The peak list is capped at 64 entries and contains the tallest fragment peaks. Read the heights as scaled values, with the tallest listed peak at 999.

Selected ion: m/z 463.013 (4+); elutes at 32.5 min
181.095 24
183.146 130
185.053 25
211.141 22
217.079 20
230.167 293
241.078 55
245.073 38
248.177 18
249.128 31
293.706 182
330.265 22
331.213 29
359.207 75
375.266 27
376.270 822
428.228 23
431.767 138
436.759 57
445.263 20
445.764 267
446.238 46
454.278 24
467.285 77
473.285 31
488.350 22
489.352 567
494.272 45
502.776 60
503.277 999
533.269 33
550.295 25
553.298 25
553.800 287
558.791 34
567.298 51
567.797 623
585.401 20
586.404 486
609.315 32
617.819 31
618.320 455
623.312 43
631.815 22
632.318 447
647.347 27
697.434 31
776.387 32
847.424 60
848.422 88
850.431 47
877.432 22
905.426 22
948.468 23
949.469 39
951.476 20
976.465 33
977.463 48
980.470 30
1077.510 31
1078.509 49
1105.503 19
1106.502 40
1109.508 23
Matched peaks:
376.270  y(1) +K(tmt)
489.352  y(2) +L
586.404  y(3) +P
293.706  y(3)²⁺
359.207  b(1) +(tmt)-E
446.238  b(2) +S
533.269  b(3) +S
445.764  b(4)²⁺ +K(tmt)
503.277  b(5)²⁺ +D
567.797  b(6)²⁺ +E
632.318  b(7)²⁺ +E
697.434  y(4)-H2O
428.228  b(2)-H2O
436.759  b(4)-H2O²⁺
494.272  b(5)-H2O²⁺
558.791  b(6)-H2O²⁺
623.312  b(7)-H2O²⁺
331.213  a(1)
183.146  internal PL-CO
211.141  internal PL
217.079  internal DE-CO
245.073  internal DE
473.285  internal K(tmt)D
647.347  internal SSK(tmt)D
230.167  tag ion
Putative IDs: {"(tmt)-ESSK(tmt)DEEPLK(tmt)": 0.99}
Mods: a TMT 6/10/11-plex tag on the N-terminus, a TMT 6/10/11-plex tag on K4 and a TMT 6/10/11-plex tag on K10
Chemical formula: C72[13C]12H140N15[15N]3O27
Calculated mass: 1848.0449 Da
Bond coverage: 9 of 9
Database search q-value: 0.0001
Protein: Microtubule-associated protein 2 (Map2, P20357)
Neutral mass: 1848.023 Da

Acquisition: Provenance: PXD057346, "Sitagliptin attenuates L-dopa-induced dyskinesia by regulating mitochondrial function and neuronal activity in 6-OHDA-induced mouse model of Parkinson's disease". The sample was prepared from Mus musculus. Sample conditions: run type: fraction series; material: striatum; mixed conditions: vehicle + L-dopa and sitagliptin + L-dopa; fraction: fraction 01. Protease: trypsin. Run on Orbitrap Exploris 240, fragmented with HCD.